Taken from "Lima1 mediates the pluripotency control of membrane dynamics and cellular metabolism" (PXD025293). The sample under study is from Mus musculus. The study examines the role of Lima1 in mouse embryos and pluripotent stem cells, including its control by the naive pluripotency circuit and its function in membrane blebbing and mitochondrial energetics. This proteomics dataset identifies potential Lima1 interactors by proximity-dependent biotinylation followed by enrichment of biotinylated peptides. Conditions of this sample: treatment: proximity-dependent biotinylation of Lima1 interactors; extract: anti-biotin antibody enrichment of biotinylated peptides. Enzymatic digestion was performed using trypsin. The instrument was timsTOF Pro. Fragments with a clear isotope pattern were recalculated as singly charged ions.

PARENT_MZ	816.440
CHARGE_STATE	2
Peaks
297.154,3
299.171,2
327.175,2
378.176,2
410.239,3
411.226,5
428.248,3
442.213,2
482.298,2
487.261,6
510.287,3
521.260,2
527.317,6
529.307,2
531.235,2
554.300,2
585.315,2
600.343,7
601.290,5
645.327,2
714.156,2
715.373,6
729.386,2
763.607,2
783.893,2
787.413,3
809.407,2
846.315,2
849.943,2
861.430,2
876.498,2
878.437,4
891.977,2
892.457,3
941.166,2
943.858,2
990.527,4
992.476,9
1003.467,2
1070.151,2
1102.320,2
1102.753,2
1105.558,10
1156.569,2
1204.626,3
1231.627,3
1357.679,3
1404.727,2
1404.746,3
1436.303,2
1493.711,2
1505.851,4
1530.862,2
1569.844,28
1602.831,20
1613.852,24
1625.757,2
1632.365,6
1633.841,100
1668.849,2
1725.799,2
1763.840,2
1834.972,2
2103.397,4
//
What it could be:
#1 QVSLVINYDLPTNR	99%
PTMs: none
Molecular formula: C72H118N20O23
Theoretical neutral mass: 1630.8679 Da
Matched intensity: 20%
Cleavages seen: 8 of 13
Observed mass: 1630.865 Da
Annotated peaks: y4 (487.261) | y5 +L (600.343) | y6 +D (715.373) | y7 +Y (878.437) | y8 +N (992.476) | y9 +I (1105.558) | y10 +V (1204.626) | y12 +SL (1404.746) | b4 (428.248) | b5 +V (527.317) | b3-H2O (297.154) | b4-H2O (410.239) | b4-NH3 (411.226) | b5-NH3 (510.287)